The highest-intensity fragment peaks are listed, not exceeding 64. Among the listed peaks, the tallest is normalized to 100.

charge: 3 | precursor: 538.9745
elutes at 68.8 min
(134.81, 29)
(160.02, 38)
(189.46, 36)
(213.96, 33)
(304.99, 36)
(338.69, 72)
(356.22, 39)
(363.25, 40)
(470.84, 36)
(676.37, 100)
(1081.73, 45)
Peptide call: LLELELVEPSLGFR (prob. 60%)
Measured neutral mass: 1613.902 Da
Fragment annotation:
(134.81, 29) (n/a)
(160.02, 38) (n/a)
(189.46, 36) (n/a)
(213.96, 33) (n/a)
(304.99, 36) (n/a)
(338.69, 72) (y6 2+)
(356.22, 39) (b3)
(363.25, 40) (n/a)
(470.84, 36) (n/a)
(676.37, 100) (y6)
(1081.73, 45) (n/a)

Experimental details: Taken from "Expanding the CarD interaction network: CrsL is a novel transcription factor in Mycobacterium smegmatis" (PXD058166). The analysed material came from Mycolicibacterium smegmatis. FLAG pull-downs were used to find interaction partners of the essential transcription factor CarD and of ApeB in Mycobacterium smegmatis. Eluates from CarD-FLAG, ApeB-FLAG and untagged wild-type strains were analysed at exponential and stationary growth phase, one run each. Recorded for this sample: material: cells; genotype: CarD-FLAG; treatment: anhydrotetracycline induction; dose: 1 ng/mL anhydrotetracycline; time: stationary phase (24 h); medium: Middlebrook 7H9 with 0.2% glycerol and 0.05% Tween 80; extract: anti-FLAG immunoprecipitation eluate. Enzyme used for proteolysis: trypsin. Note that the data were acquired on Orbitrap Fusion Lumos with HCD fragmentation.